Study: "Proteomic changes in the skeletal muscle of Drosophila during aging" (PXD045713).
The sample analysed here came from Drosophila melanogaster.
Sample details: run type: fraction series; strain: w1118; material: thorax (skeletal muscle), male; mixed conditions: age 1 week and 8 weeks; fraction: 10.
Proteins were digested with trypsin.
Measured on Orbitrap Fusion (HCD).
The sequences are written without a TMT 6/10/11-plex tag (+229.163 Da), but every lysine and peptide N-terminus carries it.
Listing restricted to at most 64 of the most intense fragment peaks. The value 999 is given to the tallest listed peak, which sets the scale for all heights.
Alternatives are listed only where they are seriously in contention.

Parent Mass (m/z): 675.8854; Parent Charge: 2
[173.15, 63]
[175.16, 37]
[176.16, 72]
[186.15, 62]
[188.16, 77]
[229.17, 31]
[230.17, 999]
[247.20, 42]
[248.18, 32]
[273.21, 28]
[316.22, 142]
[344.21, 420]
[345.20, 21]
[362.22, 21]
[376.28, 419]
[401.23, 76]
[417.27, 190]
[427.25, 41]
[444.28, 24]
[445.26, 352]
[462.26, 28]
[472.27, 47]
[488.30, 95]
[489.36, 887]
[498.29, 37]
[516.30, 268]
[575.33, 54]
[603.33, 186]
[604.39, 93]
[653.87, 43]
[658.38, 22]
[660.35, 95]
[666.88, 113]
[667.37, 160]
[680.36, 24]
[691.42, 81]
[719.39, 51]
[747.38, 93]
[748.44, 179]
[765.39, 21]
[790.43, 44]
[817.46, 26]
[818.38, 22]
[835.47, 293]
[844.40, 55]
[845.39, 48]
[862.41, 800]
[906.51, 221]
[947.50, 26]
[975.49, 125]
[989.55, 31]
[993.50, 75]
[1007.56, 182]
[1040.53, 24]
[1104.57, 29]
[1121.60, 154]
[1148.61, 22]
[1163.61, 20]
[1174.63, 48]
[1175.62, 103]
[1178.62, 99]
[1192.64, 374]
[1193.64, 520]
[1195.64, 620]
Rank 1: NTASGSDLK (high, 99%)
Molecular formula: C51[13C]8H101N13[15N]2O20; Calculated mass: 1349.7556 Da; Share of listed intensity explained: 70%; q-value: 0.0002; Protein match: Stretchin-Mlck, isoform U (Strn-Mlck, A0A0B4KG35); Protein positions: 5310-5318; Species: Drosophila melanogaster; Stretches of unproven order: none
Ion assignments: {"intact tag": 230.17, "a1+": 316.22, "b1+": 344.21, "y1+": 376.28, "a2+": 417.27, "b2-H2O+": 427.25, "b2+": 445.26, "a3+": 488.30, "y2+": 489.36, "b3-H2O+": 498.29, "b3+": 516.30, "a4+": 575.33, "b4+": 603.33, "y3+": 604.39, "b5+": 660.35, "p-H2O++": 666.88, "p-NH3++": 667.37, "y4+": 691.42, "a6+": 719.39, "b6+": 747.38, "y5+": 748.44, "y6-H2O+": 817.46, "y6+": 835.47, "b7-H2O+": 844.40, "b7-NH3+": 845.39, "b7+": 862.41, "y7+": 906.51, "a8+": 947.50, "b8+": 975.49, "y8-H2O+": 989.55, "y8+": 1007.56}